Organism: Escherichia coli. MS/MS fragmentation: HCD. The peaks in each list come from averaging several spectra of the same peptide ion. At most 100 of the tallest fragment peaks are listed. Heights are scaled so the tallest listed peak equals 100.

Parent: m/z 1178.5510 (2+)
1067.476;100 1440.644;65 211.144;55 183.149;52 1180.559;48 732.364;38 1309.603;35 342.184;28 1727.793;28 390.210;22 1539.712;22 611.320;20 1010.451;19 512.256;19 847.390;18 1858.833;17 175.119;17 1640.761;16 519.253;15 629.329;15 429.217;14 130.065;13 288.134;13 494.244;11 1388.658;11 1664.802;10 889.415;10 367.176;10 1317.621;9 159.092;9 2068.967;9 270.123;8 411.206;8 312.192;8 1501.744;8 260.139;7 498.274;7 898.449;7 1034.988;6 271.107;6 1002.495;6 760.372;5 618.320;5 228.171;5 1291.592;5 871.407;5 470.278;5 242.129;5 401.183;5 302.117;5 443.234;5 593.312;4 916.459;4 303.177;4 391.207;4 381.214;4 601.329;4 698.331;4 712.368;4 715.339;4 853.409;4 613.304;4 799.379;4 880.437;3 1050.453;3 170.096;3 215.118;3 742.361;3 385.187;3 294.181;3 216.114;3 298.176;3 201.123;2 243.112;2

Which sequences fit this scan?
WTPIMSTVMEIGYDNVESQR 99%

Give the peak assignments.
y_9 at 1067.476, y_12 at 1440.644, int(PI) at 211.144, int(PI-CO) at 183.149, y_10 at 1180.559, y_6 at 732.364, y_11 at 1309.603, int(PIM) at 342.184, y_15 at 1727.793, y_3 at 390.210, y_13 at 1539.712, y_8 at 1010.451, y_7 at 847.390, y_16 at 1858.833, y_1 at 175.119, y_14 at 1640.761, y_4 at 519.253, int(PIMSTV) at 629.329, int(PIMS) at 429.217, b_2 at 288.134, b_3-H2O at 367.176, immonium W at 159.092, y_18 at 2068.967, b_2-H2O at 270.123, int(TPI) at 312.192, a_2 at 260.139, b_4 at 498.274, b_8-H2O at 898.449, y_18^2 at 1034.988, y_5 at 618.320, y_11-H2O at 1291.592, a_4 at 470.278, int(TPIM) at 443.234, b_8 at 916.459, y_2 at 303.177, y_3 isotope at 391.207, b_6-H2O at 698.331, y_6-NH3 at 715.339, b_7-H2O at 799.379, y_9-NH3 at 1050.453, b_3 at 385.187, int(TPI-H2O) at 294.181, int(TV) at 201.123

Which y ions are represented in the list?
y1, y2, y3, y4, y5, y6, y7, y8, y9, y10, y11, y12, y13, y14, y15, y16 and y18.